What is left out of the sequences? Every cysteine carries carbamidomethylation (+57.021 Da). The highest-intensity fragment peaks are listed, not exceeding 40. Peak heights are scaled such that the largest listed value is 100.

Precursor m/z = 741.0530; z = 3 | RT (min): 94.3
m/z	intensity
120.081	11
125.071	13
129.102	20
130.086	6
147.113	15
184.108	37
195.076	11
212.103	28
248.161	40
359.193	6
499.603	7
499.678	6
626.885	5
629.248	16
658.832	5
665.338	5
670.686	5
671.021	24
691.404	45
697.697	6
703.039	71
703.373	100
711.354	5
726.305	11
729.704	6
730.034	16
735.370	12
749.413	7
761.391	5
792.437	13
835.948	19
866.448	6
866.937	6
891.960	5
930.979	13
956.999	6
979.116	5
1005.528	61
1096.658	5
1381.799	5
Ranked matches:
* NPPNQSSN(deam)ERPPSLLVIETK [secure]
Modifications: deamidation on N8
Intensity explained: 77%
Bonds covered: 10 of 19
Protein match: U2 snRNP-associated SURP motif-containing protein (U2SURP, O15042)
Observed mass: 2220.137 Da
Order not shown by the fragments: N4-Q5, S7-N8, P11-E18
Fragment annotation: 129.102 -> y1-18 | 130.086 -> y1-17 | 147.113 -> y1 | 184.108 -> a2 | 195.076 -> b2-17 | 212.103 -> b2 | 248.161 -> y2 | 359.193 -> y3-18 | 626.885 -> y11^2 | 629.248 -> internal PNQSSN(deam) | 670.686 -> y18^3 | 691.404 -> y12^2 | 703.039 -> y19^3 | 703.373 -> y19^3 13C | 735.370 -> p-17^3 | 792.437 -> y14^2 | 835.948 -> y15^2 | 956.999 -> y17^2 | 1005.528 -> y18^2 | 1096.658 -> y10 | 1381.799 -> y12

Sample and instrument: The sample under study is from Homo sapiens. Sample details: method: Q Exactive, LC-MS/MS. The proteins were cleaved with trypsin. For these spectra the fragmentation method was HCD.